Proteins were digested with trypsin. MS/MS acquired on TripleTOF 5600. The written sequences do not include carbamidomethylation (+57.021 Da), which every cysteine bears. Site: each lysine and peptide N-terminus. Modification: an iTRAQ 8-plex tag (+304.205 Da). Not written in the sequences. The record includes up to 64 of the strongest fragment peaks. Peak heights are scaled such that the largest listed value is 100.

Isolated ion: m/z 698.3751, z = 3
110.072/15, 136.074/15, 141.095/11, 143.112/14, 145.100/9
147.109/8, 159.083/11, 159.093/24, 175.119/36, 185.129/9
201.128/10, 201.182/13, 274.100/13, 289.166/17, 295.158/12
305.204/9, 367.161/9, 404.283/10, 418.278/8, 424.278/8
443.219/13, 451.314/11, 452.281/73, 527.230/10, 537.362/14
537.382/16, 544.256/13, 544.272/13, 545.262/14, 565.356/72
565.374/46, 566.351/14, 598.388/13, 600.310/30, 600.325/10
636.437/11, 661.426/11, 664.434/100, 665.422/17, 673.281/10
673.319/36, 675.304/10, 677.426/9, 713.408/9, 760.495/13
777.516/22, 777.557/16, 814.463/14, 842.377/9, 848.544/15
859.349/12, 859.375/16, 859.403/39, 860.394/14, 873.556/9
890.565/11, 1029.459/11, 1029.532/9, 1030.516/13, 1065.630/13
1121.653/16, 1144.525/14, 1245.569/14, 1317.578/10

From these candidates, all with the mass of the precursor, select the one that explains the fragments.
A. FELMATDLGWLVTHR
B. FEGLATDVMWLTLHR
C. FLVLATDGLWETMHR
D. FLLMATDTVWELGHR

C
Ion matches (b and y): 2 for A, 2 for B, 13 for C and 3 for D.

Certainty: 99%
Peak assignments:
mz,ion
175.119,y1
443.219,y3
544.272,y4
673.319,y5
859.375,y6
1144.525,y9
1245.569,y10
452.281,b1
565.374,b2
664.434,b3
777.516,b4
848.544,b5
1121.653,b8
527.230,y4-17
842.377,y6-17
424.278,a1
537.362,a2
636.437,a3
185.129,internal LA
110.072,Imm-H
159.093,Imm-W